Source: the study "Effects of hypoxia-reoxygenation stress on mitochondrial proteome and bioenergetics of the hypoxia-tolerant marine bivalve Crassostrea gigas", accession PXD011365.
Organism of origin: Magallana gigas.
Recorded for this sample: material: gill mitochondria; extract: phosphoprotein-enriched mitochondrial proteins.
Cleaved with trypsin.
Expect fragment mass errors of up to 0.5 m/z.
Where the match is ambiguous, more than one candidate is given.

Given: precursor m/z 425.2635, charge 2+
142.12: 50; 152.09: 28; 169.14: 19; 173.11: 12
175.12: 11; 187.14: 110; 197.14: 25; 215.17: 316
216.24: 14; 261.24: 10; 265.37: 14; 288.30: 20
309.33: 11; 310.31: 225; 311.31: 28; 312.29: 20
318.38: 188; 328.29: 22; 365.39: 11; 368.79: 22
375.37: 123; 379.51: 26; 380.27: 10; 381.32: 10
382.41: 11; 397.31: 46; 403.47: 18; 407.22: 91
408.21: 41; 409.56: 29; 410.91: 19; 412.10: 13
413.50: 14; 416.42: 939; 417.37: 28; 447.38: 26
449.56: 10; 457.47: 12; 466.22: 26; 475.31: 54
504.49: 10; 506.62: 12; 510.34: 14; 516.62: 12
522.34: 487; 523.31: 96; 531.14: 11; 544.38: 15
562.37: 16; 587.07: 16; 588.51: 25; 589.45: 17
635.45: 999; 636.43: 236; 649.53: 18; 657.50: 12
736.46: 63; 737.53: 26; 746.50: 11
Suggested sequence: LTIFSLR
Certainty: confident
PTMs: none
Elemental formula: C40H68N10O10
Mass error: +0.5 ppm
Share of listed intensity explained: 83%
Backbone bonds with an ion: 5 of 6
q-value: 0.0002
Neutral mass: 848.512 Da
Stretches of unproven order: L6-R7
Fragment assignments: 288.30 -> y2, 375.37 -> y3, 522.34 -> y4, 635.45 -> y5, 318.38 -> y5 2+, 736.46 -> y6, 368.79 -> y6 2+, 215.17 -> b2, 328.29 -> b3, 475.31 -> b4, 197.14 -> b2-H2O, 310.31 -> b3-H2O, 187.14 -> a2, 447.38 -> a4, 416.42 -> parent-H2O 2+, 523.31 -> y4 M+1, 636.43 -> y5 M+1, 737.53 -> y6 M+1